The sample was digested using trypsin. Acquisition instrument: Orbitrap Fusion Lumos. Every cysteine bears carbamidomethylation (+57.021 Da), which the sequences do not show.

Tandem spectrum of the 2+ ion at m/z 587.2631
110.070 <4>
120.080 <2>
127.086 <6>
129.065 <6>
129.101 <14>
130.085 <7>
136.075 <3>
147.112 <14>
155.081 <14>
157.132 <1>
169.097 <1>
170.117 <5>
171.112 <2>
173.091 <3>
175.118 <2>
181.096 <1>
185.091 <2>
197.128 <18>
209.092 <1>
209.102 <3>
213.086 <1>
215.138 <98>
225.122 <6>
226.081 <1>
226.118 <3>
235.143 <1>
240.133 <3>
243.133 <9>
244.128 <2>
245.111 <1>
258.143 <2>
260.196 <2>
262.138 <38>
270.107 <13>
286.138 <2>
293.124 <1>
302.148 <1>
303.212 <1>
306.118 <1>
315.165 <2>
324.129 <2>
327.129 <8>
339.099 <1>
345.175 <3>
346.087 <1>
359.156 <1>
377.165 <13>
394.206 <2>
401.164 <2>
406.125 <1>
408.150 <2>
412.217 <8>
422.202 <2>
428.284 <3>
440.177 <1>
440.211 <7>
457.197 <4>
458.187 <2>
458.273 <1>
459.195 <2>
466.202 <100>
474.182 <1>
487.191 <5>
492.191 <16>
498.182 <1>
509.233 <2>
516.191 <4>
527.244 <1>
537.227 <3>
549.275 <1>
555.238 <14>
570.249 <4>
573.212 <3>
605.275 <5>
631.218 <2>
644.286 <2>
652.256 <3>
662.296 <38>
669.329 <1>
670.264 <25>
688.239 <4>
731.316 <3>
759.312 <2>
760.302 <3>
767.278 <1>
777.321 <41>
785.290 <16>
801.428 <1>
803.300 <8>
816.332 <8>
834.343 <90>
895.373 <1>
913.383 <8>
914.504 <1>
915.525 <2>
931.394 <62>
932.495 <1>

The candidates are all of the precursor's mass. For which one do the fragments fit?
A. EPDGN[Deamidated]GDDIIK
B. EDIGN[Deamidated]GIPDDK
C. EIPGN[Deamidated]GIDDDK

(C)
The b and y ions that match come to 2 for A, 3 for B and 11 for C.

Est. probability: 99%
Explained peaks: 466.202: y9 2+; 215.138: a2; 834.343: y8; 931.394: y9; 777.321: y7; 662.296: y6; 262.138: y2; 492.191: y4; 555.238: int PGN[Deamidated]GID; 147.112: y1; 129.101: y1-H2O; 155.081: int PG; 270.107: int PGN[Deamidated]; 377.165: y3; 243.133: b2; 327.129: int PGN[Deamidated]G; 816.332: y8-H2O; 913.383: y9-H2O; 440.211: int PGN[Deamidated]GI; 130.085: y1-NH3; 225.122: b2-H2O; 127.086: int PG-CO; 605.275: y5; 457.197: y9-H2O 2+; 760.302: y7-NH3; 401.164: int N[Deamidated]GID; 644.286: y6-H2O; 244.128: y2-H2O; 759.312: y7-H2O; 286.138: int N[Deamidated]GI; 171.112: int GI; 245.111: y2-NH3; 359.156: y3-H2O; 474.182: y4-H2O; 346.087: int DDD